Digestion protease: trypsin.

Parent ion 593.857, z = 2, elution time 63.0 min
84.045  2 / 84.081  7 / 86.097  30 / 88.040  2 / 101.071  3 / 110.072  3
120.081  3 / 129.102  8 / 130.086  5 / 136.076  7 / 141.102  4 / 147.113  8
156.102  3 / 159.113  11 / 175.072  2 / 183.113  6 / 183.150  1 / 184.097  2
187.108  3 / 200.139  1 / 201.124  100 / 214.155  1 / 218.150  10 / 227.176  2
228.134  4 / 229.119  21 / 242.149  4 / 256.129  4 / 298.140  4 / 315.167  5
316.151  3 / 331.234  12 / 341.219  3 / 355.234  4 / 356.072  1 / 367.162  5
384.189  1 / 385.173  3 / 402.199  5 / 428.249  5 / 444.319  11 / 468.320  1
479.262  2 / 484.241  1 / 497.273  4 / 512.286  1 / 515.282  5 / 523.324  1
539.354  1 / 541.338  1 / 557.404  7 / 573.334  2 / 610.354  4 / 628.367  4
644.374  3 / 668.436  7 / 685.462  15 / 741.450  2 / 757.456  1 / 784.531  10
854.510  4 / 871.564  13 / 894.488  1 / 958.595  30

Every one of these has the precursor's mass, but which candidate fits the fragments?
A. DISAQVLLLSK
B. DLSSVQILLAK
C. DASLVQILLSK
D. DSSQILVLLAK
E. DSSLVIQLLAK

B fits best. The counts of b and y ions that match are 5 for A, 11 for B, 1 for C, 4 for D and 6 for E.

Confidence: secure, 99%
Peak assignments: 147.113 -> y1, 218.150 -> y2, 331.234 -> y3, 444.319 -> y4, 557.404 -> y5, 685.462 -> y6, 784.531 -> y7, 871.564 -> y8, 958.595 -> y9, 229.119 -> b2, 316.151 -> b3, 129.102 -> y1-H2O, 130.086 -> y1-NH3, 200.139 -> y2-H2O, 668.436 -> y6-NH3, 298.140 -> b3-H2O, 385.173 -> b4-H2O, 484.241 -> b5-H2O, 88.040 -> a1, 201.124 -> a2, 159.113 -> int(SV-CO), 175.072 -> int(SS), 187.108 -> int(SV), 214.155 -> int(QI-CO), 227.176 -> int(IL), 228.134 -> int(VQ), 242.149 -> int(QI), 315.167 -> int(SVQ), 341.219 -> int(VQI), 355.234 -> int(QIL), 402.199 -> int(SSVQ), 428.249 -> int(SVQI), 468.320 -> int(QILL), 84.045 -> imm Q-NH3, 84.081 -> imm K-NH3, 86.097 -> imm L/I, 101.071 -> imm Q
Likely also present: GLYPLAAIVDR, charge 2, m/z 594.34; its peaks: 573.334 -> y5, 644.374 -> y6, 757.456 -> y7, 854.510 -> y8